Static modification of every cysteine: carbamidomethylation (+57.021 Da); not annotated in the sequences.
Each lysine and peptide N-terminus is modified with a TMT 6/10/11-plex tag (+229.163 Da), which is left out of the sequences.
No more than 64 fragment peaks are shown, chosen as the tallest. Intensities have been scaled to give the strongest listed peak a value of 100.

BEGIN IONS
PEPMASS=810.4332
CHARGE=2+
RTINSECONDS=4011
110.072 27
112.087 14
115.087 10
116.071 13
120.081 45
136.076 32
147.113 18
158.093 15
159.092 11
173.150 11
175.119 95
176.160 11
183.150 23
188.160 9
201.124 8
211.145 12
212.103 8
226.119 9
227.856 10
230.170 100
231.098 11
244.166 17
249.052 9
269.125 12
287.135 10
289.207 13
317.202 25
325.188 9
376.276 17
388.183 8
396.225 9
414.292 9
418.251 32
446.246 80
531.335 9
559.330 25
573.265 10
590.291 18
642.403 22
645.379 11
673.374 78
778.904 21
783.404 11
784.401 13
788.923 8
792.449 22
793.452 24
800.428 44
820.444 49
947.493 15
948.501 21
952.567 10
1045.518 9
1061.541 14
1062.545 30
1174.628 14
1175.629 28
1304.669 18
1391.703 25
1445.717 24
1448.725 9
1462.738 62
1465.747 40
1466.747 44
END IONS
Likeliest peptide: SQ[+0.9840]INFPIGGATER
Conf.: very strong, 99%
Modifications: deamidation on Q2
Calculated monoisotopic mass: 1618.8518 Da
Precursor error: +0.0 ppm
Explained intensity: 56%
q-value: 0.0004
Protein: fumarate hydratase (Fum1, Q8SXM1)
Protein positions: 59-71
Protein's organism: Drosophila melanogaster
Observed mass: 1618.852 Da
Interpreted peaks: tag ion 230.170, y1+ 175.119, b2+ 446.246, b4+ 673.374, b5+ 820.444, imm F 120.081, y8+ 800.428, a2+ 418.251, b1+ 317.202, b3+ 559.330, internal-PI-CO 183.150, a5+ 792.449, y6+ 590.291, y9+ 947.493, y1-NH3+ 158.093, y11+ 1174.628, y10+ 1061.541, imm R-NH3 112.087, a1+ 289.207, internal-PI 211.145, y8-NH3+ 783.404, a4+ 645.379, internal-TE 231.098, y6-NH3+ 573.265, y2-NH3+ 287.135, internal-PIGGA 396.225, a3+ 531.335, internal-PIGG 325.188, y3-NH3+ 388.183

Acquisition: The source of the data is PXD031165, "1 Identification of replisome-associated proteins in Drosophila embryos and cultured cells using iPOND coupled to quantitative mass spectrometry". Source species: Drosophila melanogaster. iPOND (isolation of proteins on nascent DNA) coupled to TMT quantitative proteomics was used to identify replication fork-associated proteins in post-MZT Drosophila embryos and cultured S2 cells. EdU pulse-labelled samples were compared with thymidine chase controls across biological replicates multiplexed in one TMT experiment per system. Experimental condition: extract: iPOND streptavidin pull-down of EdU-labelled nascent chromatin; multiplexed conditions: EdU pulse and thymidine chase replicates. Digestion protease: trypsin. Ion dissociation was performed by HCD.